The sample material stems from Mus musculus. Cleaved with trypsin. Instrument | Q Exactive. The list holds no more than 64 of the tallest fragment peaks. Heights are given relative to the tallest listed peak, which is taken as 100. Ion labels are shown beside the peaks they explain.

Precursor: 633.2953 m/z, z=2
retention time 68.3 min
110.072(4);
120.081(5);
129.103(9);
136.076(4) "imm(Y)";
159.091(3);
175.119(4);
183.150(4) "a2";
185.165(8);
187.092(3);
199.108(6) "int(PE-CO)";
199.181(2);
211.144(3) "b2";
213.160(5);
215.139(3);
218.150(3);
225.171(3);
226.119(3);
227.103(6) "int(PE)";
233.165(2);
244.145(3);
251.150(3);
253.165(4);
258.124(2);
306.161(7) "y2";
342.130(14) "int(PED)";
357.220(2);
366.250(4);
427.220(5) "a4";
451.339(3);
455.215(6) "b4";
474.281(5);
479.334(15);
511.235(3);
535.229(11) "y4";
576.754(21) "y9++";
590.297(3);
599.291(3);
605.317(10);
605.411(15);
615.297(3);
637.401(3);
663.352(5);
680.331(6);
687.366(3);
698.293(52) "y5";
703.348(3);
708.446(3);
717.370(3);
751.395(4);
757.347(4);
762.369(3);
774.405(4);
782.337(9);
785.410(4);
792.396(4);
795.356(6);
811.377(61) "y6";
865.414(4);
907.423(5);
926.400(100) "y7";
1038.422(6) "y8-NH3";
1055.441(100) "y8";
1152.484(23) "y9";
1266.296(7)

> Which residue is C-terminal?
Methionine, i.e. M.

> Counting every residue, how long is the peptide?
Residues: 10.

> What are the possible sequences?
LPEDLYNDRM (99%)

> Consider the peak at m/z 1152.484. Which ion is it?
m/z 1152.484 represents y9, namely the last 9 residues (PEDLYNDRM), charge 1+.

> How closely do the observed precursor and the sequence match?
Referenced to the computed m/z of 633.2952, the error is +0.2 ppm.

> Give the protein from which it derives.
Cytochrome b-c1 complex subunit 7 (Uqcrb, Q9D855), residues 51 to 60.